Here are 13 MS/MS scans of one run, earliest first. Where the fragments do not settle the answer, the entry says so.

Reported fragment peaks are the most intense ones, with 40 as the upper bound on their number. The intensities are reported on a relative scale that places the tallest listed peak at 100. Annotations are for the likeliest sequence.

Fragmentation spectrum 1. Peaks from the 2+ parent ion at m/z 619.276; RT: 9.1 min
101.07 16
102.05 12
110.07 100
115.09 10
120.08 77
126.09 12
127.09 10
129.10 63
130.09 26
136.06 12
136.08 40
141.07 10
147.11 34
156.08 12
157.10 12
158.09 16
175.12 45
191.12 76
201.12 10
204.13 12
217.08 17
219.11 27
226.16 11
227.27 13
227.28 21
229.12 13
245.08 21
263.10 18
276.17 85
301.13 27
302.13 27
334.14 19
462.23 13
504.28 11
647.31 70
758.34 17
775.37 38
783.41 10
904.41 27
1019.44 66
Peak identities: 175.12 y1 +R, 276.17 y2 +T, 462.23 y4 +AD, 647.31 y6 +GQ, 775.37 y7 +Q, 904.41 y8 +E, 1019.44 y9 +D, 219.11 b2 +AF, 334.14 b3 +D, 158.09 y1-17, 758.34 y7-17, 191.12 a2, 217.08 int. DT, 245.08 int. DE, 263.10 int. FD, 101.07 immonium Q, 102.05 immonium E, 120.08 immonium F
Best candidate: AFDEQGQADTR
Certainty: confident
Also possible: none

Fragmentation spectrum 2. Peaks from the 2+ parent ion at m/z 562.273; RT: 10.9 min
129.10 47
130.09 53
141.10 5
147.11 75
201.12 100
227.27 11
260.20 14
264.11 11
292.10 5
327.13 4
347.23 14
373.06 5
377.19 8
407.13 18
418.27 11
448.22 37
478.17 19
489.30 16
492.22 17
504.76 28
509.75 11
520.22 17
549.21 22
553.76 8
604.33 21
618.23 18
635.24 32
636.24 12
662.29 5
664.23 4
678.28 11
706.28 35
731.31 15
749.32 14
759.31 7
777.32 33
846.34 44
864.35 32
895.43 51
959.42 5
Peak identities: 147.11 y1 +K, 260.20 y2 +I, 347.23 y3 +S, 418.27 y4 +A, 489.30 y5 +A, 604.33 y6 +D, 895.43 y9 +D(-h2o)GH, 448.22 y9^2, 504.76 y10^2 +I, 520.22 b5, 635.24 b6 +D, 706.28 b7 +A, 777.32 b8 +A, 864.35 b9 +S, 129.10 y1-18, 130.09 y1-17, 759.31 b8-18, 846.34 b9-18, 959.42 b10-18, 201.12 a2, 492.22 a5, 678.28 a7, 749.32 a8, 553.76 prec-17^2, 292.10 int. D(-h2o)GH, 407.13 int. D(-h2o)GHD
Best candidate: DID(-h2o)GHDAASIK
Certainty: fairly confident
Also possible: none

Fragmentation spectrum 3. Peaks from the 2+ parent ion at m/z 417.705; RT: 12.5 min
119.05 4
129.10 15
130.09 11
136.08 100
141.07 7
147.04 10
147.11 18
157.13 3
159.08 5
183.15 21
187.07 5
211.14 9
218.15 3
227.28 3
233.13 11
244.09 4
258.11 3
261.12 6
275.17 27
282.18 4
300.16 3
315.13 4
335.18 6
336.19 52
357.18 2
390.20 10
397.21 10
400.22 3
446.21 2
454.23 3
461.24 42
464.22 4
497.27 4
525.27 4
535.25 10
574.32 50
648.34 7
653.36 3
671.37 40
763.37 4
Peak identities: 147.11 y1 +K, 335.18 y3 +GM, 464.22 y4 +E, 535.25 y5 +A, 648.34 y6 +L, 763.37 y7 +D, 187.07 b2 +AD, 300.16 b3 +L, 129.10 y1-18, 130.09 y1-17, 261.12 y2-17, 446.21 y4-18, 159.08 a2
Best candidate: ADLAEGMK
Certainty: confident
Also possible: none

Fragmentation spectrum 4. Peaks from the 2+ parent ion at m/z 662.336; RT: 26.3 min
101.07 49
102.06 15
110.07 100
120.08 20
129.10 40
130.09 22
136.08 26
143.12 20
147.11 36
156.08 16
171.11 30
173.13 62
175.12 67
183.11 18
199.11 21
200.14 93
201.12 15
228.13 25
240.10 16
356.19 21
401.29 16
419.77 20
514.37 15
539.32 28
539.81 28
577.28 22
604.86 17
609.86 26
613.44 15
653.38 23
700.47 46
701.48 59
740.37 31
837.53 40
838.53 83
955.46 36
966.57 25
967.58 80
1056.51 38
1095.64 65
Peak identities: 147.11 y1 +K, 740.37 y6, 955.46 y9 +GGT, 1056.51 y10 +T, 577.28 y11^2 +P, 171.11 b2 +GL, 129.10 y1-18, 130.09 y1-17, 143.12 a2, 136.08 immonium Y
Best candidate: GLPTGGTPMTTYK
Certainty: fairly confident
Also possible: none

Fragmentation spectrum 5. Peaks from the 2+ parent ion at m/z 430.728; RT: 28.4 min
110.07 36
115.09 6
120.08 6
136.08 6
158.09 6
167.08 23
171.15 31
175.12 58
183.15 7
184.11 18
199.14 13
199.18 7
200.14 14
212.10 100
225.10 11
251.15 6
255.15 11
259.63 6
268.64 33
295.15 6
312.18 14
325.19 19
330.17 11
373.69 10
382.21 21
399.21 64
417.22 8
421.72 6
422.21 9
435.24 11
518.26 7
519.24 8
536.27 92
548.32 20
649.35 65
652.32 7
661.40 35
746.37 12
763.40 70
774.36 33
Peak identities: 175.12 y1 +R, 312.18 y2 +H, 399.21 y3 +S, 536.27 y4 +H, 268.64 y4^2, 649.35 y5 +L, 763.40 y6 +N, 382.21 y6^2, 212.10 b2 +PN, 325.19 b3 +L, 158.09 y1-17, 295.15 y2-17, 518.26 y4-18, 519.24 y4-17, 259.63 y4-18^2, 746.37 y6-17, 373.69 y6-17^2, 184.11 a2, 421.72 prec-18^2, 422.21 prec-17^2, 225.10 int. HS, 251.15 int. LH, 110.07 immonium H
Best candidate: PNLHSHR
Certainty: confident
Also possible: none

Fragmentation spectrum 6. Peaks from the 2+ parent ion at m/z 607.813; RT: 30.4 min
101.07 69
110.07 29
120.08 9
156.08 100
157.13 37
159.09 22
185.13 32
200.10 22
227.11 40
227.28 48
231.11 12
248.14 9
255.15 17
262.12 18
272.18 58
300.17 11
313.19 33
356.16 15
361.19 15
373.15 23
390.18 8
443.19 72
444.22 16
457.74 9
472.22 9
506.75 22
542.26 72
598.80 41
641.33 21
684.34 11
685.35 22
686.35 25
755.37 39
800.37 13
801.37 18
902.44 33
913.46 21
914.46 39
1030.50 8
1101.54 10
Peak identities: 156.08 y1 +H, 227.11 y2 +A, 356.16 y3 +E, 443.19 y4 +S, 542.26 y5 +V, 641.33 y6 +V, 755.37 y7 +N, 902.44 y8 +F, 1030.50 y9 +Q, 1101.54 y10 +A, 185.13 b2 +IA, 313.19 b3 +Q, 506.75 y9-18^2, 157.13 a2, 200.10 int. AQ, 262.12 int. FN, 361.19 int. FNV, 390.18 int. QFN, 101.07 immonium Q, 110.07 immonium H, 120.08 immonium F
Best candidate: IAQFNVVSEAH
Certainty: confident
Also possible: none

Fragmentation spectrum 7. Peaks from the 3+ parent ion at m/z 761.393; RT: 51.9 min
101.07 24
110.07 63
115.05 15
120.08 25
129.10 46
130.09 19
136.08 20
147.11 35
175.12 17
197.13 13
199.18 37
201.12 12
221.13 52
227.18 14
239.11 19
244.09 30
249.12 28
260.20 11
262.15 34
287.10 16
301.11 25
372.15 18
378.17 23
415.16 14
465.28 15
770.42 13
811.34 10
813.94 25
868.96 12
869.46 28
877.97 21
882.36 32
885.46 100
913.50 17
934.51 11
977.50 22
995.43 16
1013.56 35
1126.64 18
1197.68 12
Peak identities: 175.12 y1 +R, 885.46 y8, 1013.56 y9 +K, 1126.64 y10 +I, 1197.68 y11 +A, 770.42 y15^2, 813.94 y16^2 +S, 877.97 y17^2 +Q, 934.51 y18^2 +I, 115.05 b1 +(carb)-A, 287.10 b3 +GD, 415.16 b4 +Q, 868.96 y17-18^2, 869.46 y17-17^2, 301.11 int. GDQ, 101.07 immonium Q
Best candidate: (carb)-AGDQIQSGVDAAIKPGNTLPMR
Certainty: leaning
Also possible: none

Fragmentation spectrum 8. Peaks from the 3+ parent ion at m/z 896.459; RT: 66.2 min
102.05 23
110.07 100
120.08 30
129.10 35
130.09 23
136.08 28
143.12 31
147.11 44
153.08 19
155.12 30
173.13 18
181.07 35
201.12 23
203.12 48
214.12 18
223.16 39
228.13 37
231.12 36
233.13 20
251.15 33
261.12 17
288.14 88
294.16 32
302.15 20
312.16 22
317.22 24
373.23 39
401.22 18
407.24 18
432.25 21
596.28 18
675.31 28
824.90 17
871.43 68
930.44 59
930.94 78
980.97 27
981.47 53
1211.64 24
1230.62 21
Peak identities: 147.11 y1 +K, 317.22 y3 +AV, 432.25 y4 +D, 373.23 y7^2 +SLI, 1211.64 y12, 930.44 y18^2, 980.97 y19^2 +T, 231.12 b2 +VM, 288.14 b3 +G, 401.22 b4 +I, 129.10 y1-18, 130.09 y1-17, 203.12 a2, 173.13 int. VT-28, 201.12 int. VT, 214.12 int. NV, 228.13 int. LN, 302.15 int. MGI, 110.07 immonium H, 120.08 immonium F, 930.94 y18^2 M+1, 981.47 y19^2 M+1
Best candidate: VMGILNVTPDSFSDGGTHNSLIDAVK
Certainty: fairly confident
Also possible: none

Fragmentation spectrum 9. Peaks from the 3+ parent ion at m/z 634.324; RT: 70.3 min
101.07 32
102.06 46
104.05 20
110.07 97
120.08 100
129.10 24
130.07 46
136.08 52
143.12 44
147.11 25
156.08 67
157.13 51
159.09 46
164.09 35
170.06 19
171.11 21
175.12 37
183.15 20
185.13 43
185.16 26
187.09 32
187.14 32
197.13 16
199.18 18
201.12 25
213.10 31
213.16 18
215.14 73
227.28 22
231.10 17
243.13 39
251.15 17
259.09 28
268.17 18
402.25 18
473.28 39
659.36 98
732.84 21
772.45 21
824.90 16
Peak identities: 175.12 y1 +R, 402.25 y3 +LN, 473.28 y4 +A, 659.36 y5 +W, 772.45 y6 +I, 185.13 b2 +AL, 157.13 a2, 101.07 immonium Q, 102.06 immonium E, 159.09 immonium W
Best candidate: ALVADWTDEQIWALNR
Certainty: fairly confident
Also possible: none

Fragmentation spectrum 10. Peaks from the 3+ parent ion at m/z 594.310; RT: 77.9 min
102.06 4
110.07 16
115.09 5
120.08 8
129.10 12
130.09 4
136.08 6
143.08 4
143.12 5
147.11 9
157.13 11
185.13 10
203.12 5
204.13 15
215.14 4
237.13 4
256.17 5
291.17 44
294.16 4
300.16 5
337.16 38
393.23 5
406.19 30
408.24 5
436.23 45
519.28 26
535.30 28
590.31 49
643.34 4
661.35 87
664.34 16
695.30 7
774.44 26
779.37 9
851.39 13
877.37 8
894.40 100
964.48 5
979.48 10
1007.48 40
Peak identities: 147.11 y1 +K, 204.13 y2 +G, 291.17 y3 +S, 406.19 y4 +D, 519.28 y5 +L, 590.31 y6 +A, 661.35 y7 +A, 774.44 y8 +L, 337.16 b3 +(carb)-GVH, 436.23 b4 +V, 535.30 b5 +V, 664.34 b6 +E, 779.37 b7 +D, 894.40 b8 +D, 1007.48 b9 +L, 129.10 y1-18, 130.09 y1-17, 643.34 y7-18, 408.24 a4, 979.48 a9, 115.09 int. AA-28, 143.08 int. AA, 157.13 int. LA-28, 185.13 int. LA, 237.13 int. VH, 256.17 int. LAA, 300.16 int. ALD, 102.06 immonium E, 110.07 immonium H
Best candidate: (carb)-GVHVVEDDLLAALDSGK
Certainty: fairly confident
Also possible: none

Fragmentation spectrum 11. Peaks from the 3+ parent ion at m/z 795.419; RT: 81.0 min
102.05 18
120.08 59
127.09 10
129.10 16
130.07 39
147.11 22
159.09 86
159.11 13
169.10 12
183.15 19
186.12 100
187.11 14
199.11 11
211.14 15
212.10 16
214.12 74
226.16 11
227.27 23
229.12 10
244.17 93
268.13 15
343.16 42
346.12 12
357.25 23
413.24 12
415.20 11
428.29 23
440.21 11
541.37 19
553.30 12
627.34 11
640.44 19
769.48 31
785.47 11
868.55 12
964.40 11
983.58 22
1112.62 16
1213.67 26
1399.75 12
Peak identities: 147.11 y1 +K, 244.17 y2 +P, 357.25 y3 +L, 428.29 y4 +A, 541.37 y5 +I, 640.44 y6 +V, 769.48 y7 +E, 868.55 y8 +V, 983.58 y9 +D, 1112.62 y10 +E, 1213.67 y11 +T, 1399.75 y12 +W, 214.12 b2 +NV, 343.16 b3 +E, 440.21 b4 +P, 553.30 b5 +L, 129.10 y1-18, 226.16 y2-18, 186.12 a2, 183.15 int. PL-28, 199.11 int. PT, 211.14 int. PL, 229.12 int. VE, 346.12 int. TED, 413.24 int. EVIA, 102.05 immonium E, 120.08 immonium F, 159.09 immonium W
Best candidate: NVEPLPTSFWTEDVEVIALPK
Certainty: confident
Also possible: none

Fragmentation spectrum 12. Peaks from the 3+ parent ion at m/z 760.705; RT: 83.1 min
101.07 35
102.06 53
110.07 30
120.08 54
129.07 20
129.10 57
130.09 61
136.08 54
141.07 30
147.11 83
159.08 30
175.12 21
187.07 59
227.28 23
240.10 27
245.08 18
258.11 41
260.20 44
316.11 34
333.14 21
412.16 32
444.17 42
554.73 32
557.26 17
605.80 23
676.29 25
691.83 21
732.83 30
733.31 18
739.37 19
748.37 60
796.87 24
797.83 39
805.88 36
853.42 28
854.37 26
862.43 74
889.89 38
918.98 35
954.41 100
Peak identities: 147.11 y1 +K, 260.20 y2 +L, 691.83 y13^2, 748.37 y14^2 +I, 805.88 y15^2 +D, 862.43 y16^2 +L, 187.07 b2 +AD, 316.11 b3 +E, 444.17 b4 +Q, 557.26 b5 +I, 129.10 y1-18, 130.09 y1-17, 739.37 y14-18^2, 853.42 y16-18^2, 159.08 a2, 240.10 int. EQ-18, 245.08 int. DE, 258.11 int. EQ, 101.07 immonium Q, 102.06 immonium E
Best candidate: ADEQILDIGDASAQELAEILK with a calcium ion in place of two protons (+37.947 Da); the site is not settled
Certainty: tentative
Also possible: none

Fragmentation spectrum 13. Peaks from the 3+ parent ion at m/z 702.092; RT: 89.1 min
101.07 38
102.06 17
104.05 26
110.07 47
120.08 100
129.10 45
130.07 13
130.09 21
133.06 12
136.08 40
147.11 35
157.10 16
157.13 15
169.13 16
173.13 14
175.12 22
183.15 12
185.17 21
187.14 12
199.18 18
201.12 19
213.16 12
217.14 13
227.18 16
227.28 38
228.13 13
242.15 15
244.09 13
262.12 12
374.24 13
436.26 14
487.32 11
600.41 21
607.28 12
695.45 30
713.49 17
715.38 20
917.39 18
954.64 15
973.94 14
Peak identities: 147.11 y1 +K, 374.24 y3 +NL, 487.32 y4 +L, 600.41 y5 +L, 713.49 y6 +I, 954.64 y9 +GAL, 695.45 y13^2, 715.38 b7, 129.10 y1-18, 130.09 y1-17, 242.15 int. GAL, 436.26 int. PPLQ, 101.07 immonium Q, 120.08 immonium F
Best candidate: AAFNPTLPPLQGALILLNLK
Certainty: fairly confident
Also possible: none

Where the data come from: Protease: trypsin. Fragmented by HCD.